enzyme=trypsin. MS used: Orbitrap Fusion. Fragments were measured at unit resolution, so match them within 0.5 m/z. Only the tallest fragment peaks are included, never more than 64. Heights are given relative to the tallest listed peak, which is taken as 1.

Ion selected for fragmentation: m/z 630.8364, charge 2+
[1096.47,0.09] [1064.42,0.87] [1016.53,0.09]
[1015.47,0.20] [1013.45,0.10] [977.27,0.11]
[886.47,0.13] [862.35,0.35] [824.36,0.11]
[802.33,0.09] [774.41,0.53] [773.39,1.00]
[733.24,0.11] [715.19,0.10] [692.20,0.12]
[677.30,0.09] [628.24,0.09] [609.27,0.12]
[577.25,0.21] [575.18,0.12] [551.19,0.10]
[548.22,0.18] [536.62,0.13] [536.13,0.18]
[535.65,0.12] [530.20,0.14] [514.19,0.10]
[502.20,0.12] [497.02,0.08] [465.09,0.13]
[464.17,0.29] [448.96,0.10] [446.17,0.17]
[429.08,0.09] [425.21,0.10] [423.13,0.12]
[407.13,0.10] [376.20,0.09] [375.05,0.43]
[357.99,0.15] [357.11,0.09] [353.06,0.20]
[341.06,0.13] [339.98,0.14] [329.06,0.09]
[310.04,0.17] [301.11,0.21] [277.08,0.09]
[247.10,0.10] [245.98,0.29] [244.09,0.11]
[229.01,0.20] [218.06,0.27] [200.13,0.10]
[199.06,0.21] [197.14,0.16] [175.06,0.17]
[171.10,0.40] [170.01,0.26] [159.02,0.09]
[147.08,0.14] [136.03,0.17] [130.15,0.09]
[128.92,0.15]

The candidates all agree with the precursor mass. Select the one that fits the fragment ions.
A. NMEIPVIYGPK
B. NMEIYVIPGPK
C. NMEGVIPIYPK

Choose A, NMEIPVIYGPK. Count of matched b and y ions: 10 for A, 8 for B and 7 for C.

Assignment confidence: confident, 99%
Fragment annotation:
- 136.03: imm Y
- 147.08: y1
- 218.06: a2
- 229.01: b2-NH3
- 244.09: y2
- 245.98: b2
- 301.11: y3
- 357.11: b3-H2O
- 357.99: b3-NH3
- 375.05: b3
- 376.20: b3 13C
- 446.17: y4-H2O
- 464.17: y4
- 577.25: y5
- 773.39: y7
- 774.41: y7 13C
- 886.47: y8
- 1015.47: y9
- 1016.53: y9 13C
- 1096.47: b10-H2O